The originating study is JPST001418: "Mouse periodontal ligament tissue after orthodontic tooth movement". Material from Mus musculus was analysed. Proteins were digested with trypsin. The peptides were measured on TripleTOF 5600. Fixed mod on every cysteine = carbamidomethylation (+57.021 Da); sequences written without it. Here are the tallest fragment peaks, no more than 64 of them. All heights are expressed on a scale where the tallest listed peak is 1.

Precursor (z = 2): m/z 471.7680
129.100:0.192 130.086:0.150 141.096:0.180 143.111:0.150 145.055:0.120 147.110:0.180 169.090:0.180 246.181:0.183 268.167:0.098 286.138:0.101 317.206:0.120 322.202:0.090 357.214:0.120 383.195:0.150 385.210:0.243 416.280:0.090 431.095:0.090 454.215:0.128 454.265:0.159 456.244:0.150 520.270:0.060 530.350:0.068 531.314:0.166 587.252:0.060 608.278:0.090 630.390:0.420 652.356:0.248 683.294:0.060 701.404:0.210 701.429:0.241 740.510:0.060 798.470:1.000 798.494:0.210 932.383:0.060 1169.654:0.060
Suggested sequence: GSPAVDVAVK [very strong, 99%]
Modifications: none
Molecular formula: C41H71N11O14
Monoisotopic mass: 941.5182 Da
Matched intensity: 55%
Neutral mass: 941.521 Da
Fragment ions: y1-H2O 129.100, y1-NH3 130.086, y1 147.110, y2 246.181, int PAV 268.167, int AVD 286.138, int PAVD 383.195, int AVDV 385.210, y4 416.280, y5 531.314, y6 630.390, y7 701.429, y8 798.470